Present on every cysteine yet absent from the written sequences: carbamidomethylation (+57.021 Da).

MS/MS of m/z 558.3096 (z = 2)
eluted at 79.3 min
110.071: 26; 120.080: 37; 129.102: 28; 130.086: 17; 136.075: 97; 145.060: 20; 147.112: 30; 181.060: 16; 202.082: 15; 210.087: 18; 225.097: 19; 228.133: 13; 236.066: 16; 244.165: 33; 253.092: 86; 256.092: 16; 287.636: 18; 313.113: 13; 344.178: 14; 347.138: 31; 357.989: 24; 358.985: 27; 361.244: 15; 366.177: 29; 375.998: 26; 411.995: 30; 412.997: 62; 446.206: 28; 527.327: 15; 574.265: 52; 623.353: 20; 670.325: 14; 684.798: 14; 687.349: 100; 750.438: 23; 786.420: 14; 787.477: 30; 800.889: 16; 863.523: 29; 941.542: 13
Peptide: DHLFELTLK, firm, 99%
PTMs: none
Precursor mass error: +2.1 ppm
Explained intensity: 31%
Cleavages seen: 4 of 8
Peak annotations:
  110.071 imm(H)
  120.080 imm(F)
  129.102 y1-H2O
  130.086 y1-NH3
  147.112 y1
  225.097 a2
  253.092 b2
  344.178 internal ELT
  361.244 y3
  366.177 b3
  750.438 y6
  863.523 y7

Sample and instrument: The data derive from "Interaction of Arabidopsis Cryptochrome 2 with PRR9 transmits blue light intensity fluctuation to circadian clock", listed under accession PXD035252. Sample origin: Arabidopsis thaliana. Experimental condition: genotype: PRR9:PRR9-GFP transgenic; material: seedlings; treatment: blue light 40 µmol m-2 s-1; time: 5 h blue light from ZT0 (ZT5); medium: MS medium with 3% sucrose; extract: GFP-Trap immunoprecipitation of PRR9-GFP, on-bead trypsin digest. The proteins underwent trypsin digestion. Run on Orbitrap Fusion Lumos, fragmented with HCD.